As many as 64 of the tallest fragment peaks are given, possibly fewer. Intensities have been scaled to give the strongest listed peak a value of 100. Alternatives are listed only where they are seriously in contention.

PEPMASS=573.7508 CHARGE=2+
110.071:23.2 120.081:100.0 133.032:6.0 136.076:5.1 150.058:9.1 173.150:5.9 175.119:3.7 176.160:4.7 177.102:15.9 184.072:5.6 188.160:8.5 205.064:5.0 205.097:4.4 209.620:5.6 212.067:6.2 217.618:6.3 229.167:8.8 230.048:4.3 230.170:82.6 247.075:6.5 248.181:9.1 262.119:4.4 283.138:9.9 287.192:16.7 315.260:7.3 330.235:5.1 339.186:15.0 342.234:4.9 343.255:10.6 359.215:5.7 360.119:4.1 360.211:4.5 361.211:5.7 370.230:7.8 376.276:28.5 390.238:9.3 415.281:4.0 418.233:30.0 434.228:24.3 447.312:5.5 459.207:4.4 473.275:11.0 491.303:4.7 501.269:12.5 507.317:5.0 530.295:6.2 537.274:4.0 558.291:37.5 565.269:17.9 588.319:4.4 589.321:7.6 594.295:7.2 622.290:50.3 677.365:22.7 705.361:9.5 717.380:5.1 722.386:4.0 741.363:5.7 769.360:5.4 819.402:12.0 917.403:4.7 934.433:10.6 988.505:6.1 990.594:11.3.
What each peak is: 150.058 [y1+], 287.192 [b1+], 434.228 [b2+], 565.269 [b3+], 622.290 [b4+], 769.360 [b5+], 247.075 [y2-NH3+], 370.230 [b2-CH4SO+], 501.269 [b3-CH4SO+], 558.291 [b4-CH4SO+], 705.361 [b5-CH4SO+], 819.402 [b6-CH4SO+], 537.274 [a3+], 594.295 [a4+], 741.363 [a5+], 120.081 [immonium F], 230.170 [cleaved tag]
Potential peptides:
1) [+229.1629]-GM[+15.9949]MGFNNM, probability 0.55
2) [+229.1629]-GMM[+15.9949]GFNNM, probability 0.40
Same sequence; the site is what is uncertain.
Taxon: Homo sapiens

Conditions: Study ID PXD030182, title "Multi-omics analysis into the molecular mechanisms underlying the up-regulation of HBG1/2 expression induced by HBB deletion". Material from Homo sapiens was analysed. FASP trypsin digestion, 6-plex TMT labelling, HPLC peptide fractionation, TiO2 phosphopeptide enrichment; nano-LC (EASY-nLC 1000) C18 gradient with formic acid/acetonitrile, Orbitrap Exploris 480, DDA top-15 HCD. Sample details: strain: HUDEP2; material: cells; mixed conditions: wild type and HBB knockout. The protease used was trypsin. The peptide ions were fragmented by HCD.